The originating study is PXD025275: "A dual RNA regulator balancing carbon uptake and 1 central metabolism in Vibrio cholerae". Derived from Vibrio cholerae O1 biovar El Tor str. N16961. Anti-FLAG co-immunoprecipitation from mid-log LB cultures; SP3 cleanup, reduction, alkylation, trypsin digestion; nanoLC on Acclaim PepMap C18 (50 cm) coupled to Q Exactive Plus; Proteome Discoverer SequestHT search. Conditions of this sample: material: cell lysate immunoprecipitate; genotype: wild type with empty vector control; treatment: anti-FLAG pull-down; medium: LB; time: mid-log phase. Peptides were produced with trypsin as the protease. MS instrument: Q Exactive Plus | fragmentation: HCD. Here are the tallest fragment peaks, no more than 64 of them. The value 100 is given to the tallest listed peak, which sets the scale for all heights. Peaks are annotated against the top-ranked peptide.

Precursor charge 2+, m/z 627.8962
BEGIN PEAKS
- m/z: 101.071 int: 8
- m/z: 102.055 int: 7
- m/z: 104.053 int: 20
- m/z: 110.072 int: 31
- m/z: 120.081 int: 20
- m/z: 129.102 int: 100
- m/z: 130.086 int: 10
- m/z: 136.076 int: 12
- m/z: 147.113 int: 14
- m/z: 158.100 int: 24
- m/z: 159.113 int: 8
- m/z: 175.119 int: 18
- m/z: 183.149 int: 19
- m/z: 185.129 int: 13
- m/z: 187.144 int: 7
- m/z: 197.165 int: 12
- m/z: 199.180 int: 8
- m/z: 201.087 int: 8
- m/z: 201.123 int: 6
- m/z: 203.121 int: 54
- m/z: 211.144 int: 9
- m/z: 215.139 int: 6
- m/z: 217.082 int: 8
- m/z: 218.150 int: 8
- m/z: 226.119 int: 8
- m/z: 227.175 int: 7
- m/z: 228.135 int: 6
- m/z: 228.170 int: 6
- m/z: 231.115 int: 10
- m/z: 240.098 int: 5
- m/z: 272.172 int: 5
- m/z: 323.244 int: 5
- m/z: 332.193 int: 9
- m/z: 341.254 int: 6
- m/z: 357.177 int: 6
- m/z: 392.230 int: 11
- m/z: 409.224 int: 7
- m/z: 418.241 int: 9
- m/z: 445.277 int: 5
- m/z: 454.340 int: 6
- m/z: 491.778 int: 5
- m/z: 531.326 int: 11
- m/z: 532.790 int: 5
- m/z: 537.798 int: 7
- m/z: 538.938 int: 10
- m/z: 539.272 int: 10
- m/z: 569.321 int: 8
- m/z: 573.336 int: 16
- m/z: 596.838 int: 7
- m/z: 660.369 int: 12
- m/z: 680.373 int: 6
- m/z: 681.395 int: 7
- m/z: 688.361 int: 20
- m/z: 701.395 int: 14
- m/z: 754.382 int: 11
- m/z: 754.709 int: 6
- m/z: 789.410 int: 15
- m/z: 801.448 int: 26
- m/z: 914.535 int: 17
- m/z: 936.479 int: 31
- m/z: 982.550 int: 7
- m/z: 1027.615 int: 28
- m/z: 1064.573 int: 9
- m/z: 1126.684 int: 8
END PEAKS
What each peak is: 147.113 is y1+, 218.150 is y2+, 332.193 is y3+, 445.277 is y4+, 573.336 is y6+, 688.361 is y7+, 801.448 is y8+, 914.535 is y9+, 1027.615 is y10+, 1126.684 is y11+, 228.170 is b2+, 341.254 is b3+, 454.340 is b4+, 129.102 is y1-H2O+, 130.086 is y1-NH3+, 201.123 is y2-NH3+, 211.144 is b2-NH3+, 323.244 is b3-H2O+, 357.177 is int. IDGA
Shortlist: {"KVLLIDGALNAK": "secure, 99%"}
Elemental formula: C57H103N15O16
Calculated mass: 1253.7707 Da
Mass error: +5.7 ppm
Intensity explained: 36%
Cleavages seen: 10 of 11
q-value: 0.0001
Protein: Aldehyde-alcohol dehydrogenase (VC_2033, Q9KQG5)
Position in protein: 284-295
Organism: Vibrio cholerae
Measured neutral mass: 1253.778 Da
Order not fixed by the main ion series: G7-A8